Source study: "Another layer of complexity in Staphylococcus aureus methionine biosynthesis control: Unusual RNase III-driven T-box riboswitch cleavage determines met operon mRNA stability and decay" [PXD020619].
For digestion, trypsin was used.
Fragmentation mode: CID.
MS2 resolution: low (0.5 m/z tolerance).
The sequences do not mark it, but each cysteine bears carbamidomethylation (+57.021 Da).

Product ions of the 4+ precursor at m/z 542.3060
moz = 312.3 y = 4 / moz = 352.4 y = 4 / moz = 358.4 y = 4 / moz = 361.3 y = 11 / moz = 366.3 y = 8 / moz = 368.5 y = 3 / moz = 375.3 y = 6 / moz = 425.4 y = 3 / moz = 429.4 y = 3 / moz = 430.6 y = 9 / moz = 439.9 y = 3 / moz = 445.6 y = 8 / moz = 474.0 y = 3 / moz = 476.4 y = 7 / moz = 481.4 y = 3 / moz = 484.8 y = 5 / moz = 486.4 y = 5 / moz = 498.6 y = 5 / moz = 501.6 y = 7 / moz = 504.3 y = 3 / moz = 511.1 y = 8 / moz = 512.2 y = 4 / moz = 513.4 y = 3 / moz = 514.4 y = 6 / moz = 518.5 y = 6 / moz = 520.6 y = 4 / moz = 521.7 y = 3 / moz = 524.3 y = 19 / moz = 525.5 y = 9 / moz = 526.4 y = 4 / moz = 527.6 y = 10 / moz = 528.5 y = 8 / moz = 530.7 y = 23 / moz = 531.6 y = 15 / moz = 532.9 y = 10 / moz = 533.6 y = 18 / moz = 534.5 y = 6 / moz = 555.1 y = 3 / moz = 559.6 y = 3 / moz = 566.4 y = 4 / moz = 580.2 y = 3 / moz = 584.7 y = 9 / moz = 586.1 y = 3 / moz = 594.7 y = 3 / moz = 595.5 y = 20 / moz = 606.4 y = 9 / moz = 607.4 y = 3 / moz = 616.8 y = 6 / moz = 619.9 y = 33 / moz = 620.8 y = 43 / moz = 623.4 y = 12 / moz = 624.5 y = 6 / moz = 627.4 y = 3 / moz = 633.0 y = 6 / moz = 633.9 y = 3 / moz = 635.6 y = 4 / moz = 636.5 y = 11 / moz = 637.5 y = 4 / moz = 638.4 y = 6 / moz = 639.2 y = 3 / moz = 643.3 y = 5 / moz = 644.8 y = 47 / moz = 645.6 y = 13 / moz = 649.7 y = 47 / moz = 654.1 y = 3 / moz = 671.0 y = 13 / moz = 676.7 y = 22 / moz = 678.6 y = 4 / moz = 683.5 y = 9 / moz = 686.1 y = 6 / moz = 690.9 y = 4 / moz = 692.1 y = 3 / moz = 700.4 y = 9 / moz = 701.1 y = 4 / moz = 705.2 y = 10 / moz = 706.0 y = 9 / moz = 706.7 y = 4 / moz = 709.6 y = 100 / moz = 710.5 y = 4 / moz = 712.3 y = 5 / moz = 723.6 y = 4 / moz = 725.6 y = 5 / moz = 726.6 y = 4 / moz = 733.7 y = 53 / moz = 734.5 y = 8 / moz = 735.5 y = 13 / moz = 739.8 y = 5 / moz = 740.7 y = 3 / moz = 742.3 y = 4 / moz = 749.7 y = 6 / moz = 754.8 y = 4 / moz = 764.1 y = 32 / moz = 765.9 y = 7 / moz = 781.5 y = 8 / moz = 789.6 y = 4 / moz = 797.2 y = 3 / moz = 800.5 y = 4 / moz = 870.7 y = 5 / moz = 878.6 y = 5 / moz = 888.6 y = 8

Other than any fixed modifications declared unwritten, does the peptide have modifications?
Yes, it has a heavy SILAC label on K2, a heavy SILAC label on K13 and a heavy SILAC label on K19.

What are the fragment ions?
530.7 = y9^2, 595.5 = y10^2, 709.6 = y12^2, 511.1 = y13^3, 623.4 = y5-H2O, 644.8 = y11^2 or y17^3, 624.5 = y5-H2O 13C

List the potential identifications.
VK[+8.0142]PSDTIEVEGIK[+8.0142]IELEDK[+8.0142]
ID confidence: 98%

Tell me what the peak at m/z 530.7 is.
The peak at m/z 530.7 is y9^2: the last 9 residues (GIKIELEDK), charge 2+.

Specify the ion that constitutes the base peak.
m/z 709.6 is labelled y12^2, which refers to the last 12 residues (EVEGIKIELEDK), charge 2+.

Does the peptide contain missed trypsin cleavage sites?
No missed sites.

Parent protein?
Pseudouridine synthase (rluB, A0A0H3K887), residues 46 to 64.